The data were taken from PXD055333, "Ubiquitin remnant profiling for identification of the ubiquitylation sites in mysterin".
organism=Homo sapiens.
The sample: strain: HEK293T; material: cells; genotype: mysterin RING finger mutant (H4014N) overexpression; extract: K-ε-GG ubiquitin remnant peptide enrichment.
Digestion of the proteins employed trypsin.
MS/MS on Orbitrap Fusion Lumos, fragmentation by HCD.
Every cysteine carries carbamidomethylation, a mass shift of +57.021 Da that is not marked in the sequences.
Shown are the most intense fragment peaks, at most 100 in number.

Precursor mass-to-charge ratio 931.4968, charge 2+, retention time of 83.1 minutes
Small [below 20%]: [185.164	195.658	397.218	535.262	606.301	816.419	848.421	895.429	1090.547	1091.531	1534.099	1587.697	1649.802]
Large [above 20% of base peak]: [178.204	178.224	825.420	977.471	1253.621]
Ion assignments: y4 at 535.262; y5 at 606.301; y7 at 848.421; y8 at 977.471; y9 at 1090.547; y10 at 1253.621; y13 at 1649.802; y13^2+ at 825.420; y13-18^2+ at 816.419; a2 at 185.164; PGK(gg) internal at 397.218
What it could be: {"VLPGK(gg)YLEEIATQMR": 0.99}
Modifications: a diglycine remnant of ubiquitin on K5
Calculated mass: 1860.9768 Da
Mass error: +1.2 ppm
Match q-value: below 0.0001
Protein: ATP-dependent 6-phosphofructokinase, platelet type (PFKP, Q01813)
Residues: 482-496
Species: Homo sapiens